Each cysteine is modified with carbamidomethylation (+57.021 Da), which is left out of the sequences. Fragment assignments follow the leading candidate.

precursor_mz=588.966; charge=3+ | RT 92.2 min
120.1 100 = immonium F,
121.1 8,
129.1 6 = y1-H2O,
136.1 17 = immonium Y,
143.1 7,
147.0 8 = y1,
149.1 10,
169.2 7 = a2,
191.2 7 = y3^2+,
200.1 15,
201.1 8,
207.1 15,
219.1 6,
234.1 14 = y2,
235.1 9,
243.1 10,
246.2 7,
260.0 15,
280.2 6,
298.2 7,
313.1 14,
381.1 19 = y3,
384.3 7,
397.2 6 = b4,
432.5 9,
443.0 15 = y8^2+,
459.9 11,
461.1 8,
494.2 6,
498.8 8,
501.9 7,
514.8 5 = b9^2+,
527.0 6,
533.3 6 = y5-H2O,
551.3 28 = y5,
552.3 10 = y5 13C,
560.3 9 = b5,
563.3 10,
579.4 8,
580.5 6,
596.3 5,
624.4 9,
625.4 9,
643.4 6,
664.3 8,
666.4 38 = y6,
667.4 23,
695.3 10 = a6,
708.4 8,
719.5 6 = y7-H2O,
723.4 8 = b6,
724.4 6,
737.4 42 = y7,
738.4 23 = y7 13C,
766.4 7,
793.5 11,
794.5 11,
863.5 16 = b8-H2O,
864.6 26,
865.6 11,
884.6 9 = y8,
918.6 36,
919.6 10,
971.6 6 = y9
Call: VPVTYYASFADGLFSK
How sure: almost certain, 99%
Modified residues: none
Intensity explained: 50%

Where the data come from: The sample originates from Methylorubrum extorquens PA1. Protease: trypsin. Tandem mass spectra were obtained on Orbitrap Fusion by means of HCD fragmentation. Fragment m/z values are accurate only to about 0.5.